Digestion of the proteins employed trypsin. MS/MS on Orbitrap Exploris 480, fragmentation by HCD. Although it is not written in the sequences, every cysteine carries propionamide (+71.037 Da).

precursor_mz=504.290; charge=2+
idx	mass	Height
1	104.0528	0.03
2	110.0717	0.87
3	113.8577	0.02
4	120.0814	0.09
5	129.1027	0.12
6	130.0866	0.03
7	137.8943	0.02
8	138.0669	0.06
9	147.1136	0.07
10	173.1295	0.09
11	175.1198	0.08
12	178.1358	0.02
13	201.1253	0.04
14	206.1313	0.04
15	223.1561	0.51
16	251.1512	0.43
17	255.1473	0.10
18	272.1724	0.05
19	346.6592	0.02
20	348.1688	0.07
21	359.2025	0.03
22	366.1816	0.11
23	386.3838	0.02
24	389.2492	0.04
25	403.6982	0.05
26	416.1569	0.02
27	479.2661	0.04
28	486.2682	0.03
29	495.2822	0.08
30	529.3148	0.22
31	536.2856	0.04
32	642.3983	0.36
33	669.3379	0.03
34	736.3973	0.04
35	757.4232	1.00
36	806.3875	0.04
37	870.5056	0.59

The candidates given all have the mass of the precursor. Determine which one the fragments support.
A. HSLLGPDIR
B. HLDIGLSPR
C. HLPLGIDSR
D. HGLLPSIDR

Best fit: B
Compare the matched b and y ions: 2 for A, 12 for B, 4 for C and 2 for D.

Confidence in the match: very high, 99%
Peak labels: {"H immonium": 110.07, "internal-LS-CO": 173.13, "y1": 175.12, "internal-LS": 201.13, "a2": 223.16, "b2": 251.15, "y2-NH3": 255.15, "y2": 272.17, "b3-H2O": 348.17, "y3": 359.20, "b3": 366.18, "b4": 479.27, "prec-H2O++": 495.28, "y5": 529.31, "b5": 536.29, "y6": 642.40, "b7": 736.40, "y7": 757.42, "y8": 870.51}